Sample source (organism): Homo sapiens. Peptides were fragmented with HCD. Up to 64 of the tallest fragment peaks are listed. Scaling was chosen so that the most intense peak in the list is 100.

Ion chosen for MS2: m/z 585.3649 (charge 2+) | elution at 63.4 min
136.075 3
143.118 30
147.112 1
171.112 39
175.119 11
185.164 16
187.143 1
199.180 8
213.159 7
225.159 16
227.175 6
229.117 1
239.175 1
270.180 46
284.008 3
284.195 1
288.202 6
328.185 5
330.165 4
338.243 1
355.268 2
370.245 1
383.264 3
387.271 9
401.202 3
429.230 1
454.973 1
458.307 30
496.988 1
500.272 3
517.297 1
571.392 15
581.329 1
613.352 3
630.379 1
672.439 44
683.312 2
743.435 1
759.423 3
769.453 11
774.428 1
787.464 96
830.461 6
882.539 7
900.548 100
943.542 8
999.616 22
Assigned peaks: y1 +R 175.119 | y2 +I 288.202 | y3 +V 387.271 | y4 +A 458.307 | y5 +L 571.392 | y6 +T 672.439 | y7 +D 787.464 | y8 +L 900.548 | y9 +V 999.616 | b2 +GL 171.112 | b3 +V 270.180 | b4 +L 383.264 | y3-NH3 370.245 | y7-H2O 769.453 | b6-H2O 581.329 | a2 143.118 | a4 355.268 | internal LV-CO 185.164 | internal LV 213.159 | internal LD 229.117 | internal LAV 284.195 | internal VLD 328.185 | internal LDT 330.165 | internal DTLA 401.202 | internal VLDT 429.230
Top hit: GLVLDTLAVIR (very strong)
Formula: C53H96N14O15; Precursor error: -2.3 ppm; Share of listed intensity explained: 86%; Bond coverage: 9 of 10; Source protein: RING finger and SPRY domain-containing protein 1 (RSPRY1, Q96DX4); Precursor neutral mass: 1168.715 Da; Stretches of unproven order: G1-L2